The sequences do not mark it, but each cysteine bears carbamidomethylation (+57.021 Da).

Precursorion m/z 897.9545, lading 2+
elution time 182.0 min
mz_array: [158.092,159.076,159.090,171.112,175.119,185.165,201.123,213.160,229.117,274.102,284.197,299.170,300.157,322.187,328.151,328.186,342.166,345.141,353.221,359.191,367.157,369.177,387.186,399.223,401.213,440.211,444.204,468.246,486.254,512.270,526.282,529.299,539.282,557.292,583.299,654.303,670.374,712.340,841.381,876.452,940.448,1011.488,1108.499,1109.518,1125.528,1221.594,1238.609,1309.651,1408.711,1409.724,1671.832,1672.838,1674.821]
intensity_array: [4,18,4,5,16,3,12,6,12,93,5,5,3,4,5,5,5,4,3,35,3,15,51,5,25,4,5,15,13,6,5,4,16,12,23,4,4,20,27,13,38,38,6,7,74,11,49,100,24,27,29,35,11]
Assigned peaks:
y1 +R: 175.12
y2 +F: 322.19
y5 +GGF: 583.30
y6 +E: 712.34
y7 +E: 841.38
y8 +V: 940.45
y9 +A: 1011.49
y10 +N: 1125.53
y11 +L: 1238.61
y12 +A: 1309.65
y13 +V: 1408.71
b2 +SA: 159.08
b3 +D: 274.10
b4 +L: 387.19
b5 +V: 486.25
b6 +A: 557.29
b7 +L: 670.37
y1-NH3: 158.09
y10-NH3: 1108.50
y11-NH3: 1221.59
b4-H2O: 369.18
b5-H2O: 468.25
b6-H2O: 539.28
a4: 359.19
a6: 529.30
internal VA: 171.11
internal LV-CO: 185.17
internal DL-CO: 201.12
internal LV: 213.16
internal DL: 229.12
internal LVA: 284.20
internal ALN: 299.17
internal ADL: 300.16
internal DLV: 328.19
internal ADLV: 399.22
y13 iso1: 1409.72
Candidate sequences:
- SADLVALNAVEEGGFFR (0.99)
PTMs: none; Calculated monoisotopic mass: 1793.8948 Da; Matched intensity: 83%; Organism: Pseudomonas aeruginosa; Order not fixed by the main ion series: S1-A2, G13-F15

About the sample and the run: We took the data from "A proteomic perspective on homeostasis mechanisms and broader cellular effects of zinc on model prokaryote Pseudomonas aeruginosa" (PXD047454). The sample material stems from Pseudomonas aeruginosa PAO1. Sample details: material: cells; medium: M9 minimal medium; time: 16 h (mid-log phase). enzyme=trypsin. What were the spectra measured on? Q Exactive.